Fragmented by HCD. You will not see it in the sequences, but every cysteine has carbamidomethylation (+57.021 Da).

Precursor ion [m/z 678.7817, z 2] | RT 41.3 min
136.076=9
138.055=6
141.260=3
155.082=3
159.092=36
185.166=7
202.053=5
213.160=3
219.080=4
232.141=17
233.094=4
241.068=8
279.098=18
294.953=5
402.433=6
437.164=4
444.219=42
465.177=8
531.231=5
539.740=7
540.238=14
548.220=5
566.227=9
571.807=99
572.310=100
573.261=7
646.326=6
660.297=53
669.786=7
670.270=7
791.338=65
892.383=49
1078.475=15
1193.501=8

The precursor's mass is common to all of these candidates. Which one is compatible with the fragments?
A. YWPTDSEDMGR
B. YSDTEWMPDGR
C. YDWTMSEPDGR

C
b and y ions matched: 2 for A, 3 for B and 12 for C.

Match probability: 99%
Fragment assignments: 136.076: immonium Y | 159.092: immonium W | 219.080: int. MS | 232.141: y(2) | 279.098: b(2) | 444.219: y(4) | 465.177: b(3) | 531.231: y(9)-NH3++ | 539.740: y(9)++ | 548.220: b(4)-H2O | 566.227: b(4) | 573.261: y(5) | 660.297: y(6) | 669.786: precursor-H2O++ | 670.270: precursor-NH3++ | 791.338: y(7) | 892.383: y(8) | 1078.475: y(9) | 1193.501: y(10)